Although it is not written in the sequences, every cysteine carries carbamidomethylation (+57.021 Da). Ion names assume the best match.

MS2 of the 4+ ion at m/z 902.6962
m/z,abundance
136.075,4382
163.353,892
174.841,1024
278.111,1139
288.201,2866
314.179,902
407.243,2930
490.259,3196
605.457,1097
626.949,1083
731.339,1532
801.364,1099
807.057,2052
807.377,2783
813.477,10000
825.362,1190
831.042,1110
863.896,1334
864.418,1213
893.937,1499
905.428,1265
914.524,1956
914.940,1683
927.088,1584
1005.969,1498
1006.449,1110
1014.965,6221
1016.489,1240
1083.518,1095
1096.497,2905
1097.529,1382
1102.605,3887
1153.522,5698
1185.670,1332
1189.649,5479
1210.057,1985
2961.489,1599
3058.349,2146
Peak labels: 288.201 (y2) | 490.259 (y4) | 813.477 (y7) | 407.243 (y7 2+) | 914.524 (y8) | 1102.605 (y10) | 1014.965 (b20 2+) | 1096.497 (b21 2+) | 731.339 (b21 3+) | 1153.522 (b22 2+) | 1210.057 (b23 2+) | 905.428 (b18-H2O 2+) | 1005.969 (b20-H2O 2+) | 1006.449 (b20-NH3 2+) | 278.111 (internal YN) | 136.075 (Y immonium)
Proposed peptides:
1. LEGGPHSYNSRPAATTSTSNYNLSSTTPLISDLR (prob. 0.90)
Molecular formula: C153H243N45O56; Precursor mass error: +0.2 ppm; Share of listed intensity explained: 60%; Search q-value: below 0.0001; Source protein: Disks large homolog 1 (dlg-1, G5ECY0); Location: 82-115; Species: Caenorhabditis elegans; Precursor neutral mass: 3606.756 Da; Stretches of unproven order: L1-N20, S25-T26, P28-I30, S31-D32, L33-R34

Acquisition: This sample is of Caenorhabditis elegans origin. The sample: material: embryos; treatment: heat stress (26 °C); extract: GFP-Trap immunoprecipitation. Cleaved with trypsin. For these measurements the instrument was Orbitrap Exploris 480 and fragmentation was done by HCD.